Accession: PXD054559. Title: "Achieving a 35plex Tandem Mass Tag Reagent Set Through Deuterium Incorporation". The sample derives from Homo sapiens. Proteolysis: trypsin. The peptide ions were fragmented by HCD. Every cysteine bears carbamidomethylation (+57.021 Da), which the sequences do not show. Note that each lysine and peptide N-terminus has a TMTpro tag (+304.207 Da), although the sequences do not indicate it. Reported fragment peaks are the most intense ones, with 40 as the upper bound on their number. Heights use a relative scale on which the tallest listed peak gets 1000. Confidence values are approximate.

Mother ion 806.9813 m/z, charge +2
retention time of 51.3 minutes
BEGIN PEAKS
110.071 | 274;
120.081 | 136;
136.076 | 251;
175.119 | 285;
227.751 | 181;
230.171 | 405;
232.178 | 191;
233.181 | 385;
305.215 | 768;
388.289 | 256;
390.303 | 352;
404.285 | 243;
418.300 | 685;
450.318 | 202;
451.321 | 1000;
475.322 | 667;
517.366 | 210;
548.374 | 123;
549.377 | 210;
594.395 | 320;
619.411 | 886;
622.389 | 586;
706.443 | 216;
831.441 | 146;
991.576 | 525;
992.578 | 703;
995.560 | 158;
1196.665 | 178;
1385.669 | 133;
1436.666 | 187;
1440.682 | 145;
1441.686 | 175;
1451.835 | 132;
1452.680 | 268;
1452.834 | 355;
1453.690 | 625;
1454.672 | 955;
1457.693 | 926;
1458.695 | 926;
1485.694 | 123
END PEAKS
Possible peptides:
1. IGFPSTSPAK (firm)
Chemical formula: C62[13C]14H123N13[15N]4O20; Calculated monoisotopic mass: 1611.9481 Da; Share of listed intensity explained: 40%; Bonds covered: 6 of 9; Protein match: CAP-Gly domain-containing linker protein 2 (CLIP2, Q9UDT6); Organism: Homo sapiens; Observed mass: 1611.948 Da; Order not shown by the fragments: P4-T6, P8-A9
Interpreted peaks:
BEGIN PEAKS
110.071 | 274 "unassigned";
120.081 | 136 "imm(F)";
136.076 | 251 "unassigned";
175.119 | 285 "unassigned";
227.751 | 181 "unassigned";
230.171 | 405 "unassigned";
232.178 | 191 "unassigned";
233.181 | 385 "unassigned";
305.215 | 768 "cleaved tag";
388.289 | 256 "unassigned";
390.303 | 352 "a1+";
404.285 | 243 "unassigned";
418.300 | 685 "b1+";
450.318 | 202 "unassigned";
451.321 | 1000 "y1+";
475.322 | 667 "b2+";
517.366 | 210 "unassigned";
548.374 | 123 "unassigned";
549.377 | 210 "unassigned";
594.395 | 320 "a3+";
619.411 | 886 "y3+";
622.389 | 586 "b3+";
706.443 | 216 "y4+";
831.441 | 146 "unassigned";
991.576 | 525 "y7+";
992.578 | 703 "unassigned";
995.560 | 158 "unassigned";
1196.665 | 178 "unassigned";
1385.669 | 133 "unassigned";
1436.666 | 187 "unassigned";
1440.682 | 145 "unassigned";
1441.686 | 175 "unassigned";
1451.835 | 132 "unassigned";
1452.680 | 268 "unassigned";
1452.834 | 355 "unassigned";
1453.690 | 625 "unassigned";
1454.672 | 955 "unassigned";
1457.693 | 926 "unassigned";
1458.695 | 926 "unassigned";
1485.694 | 123 "unassigned"
END PEAKS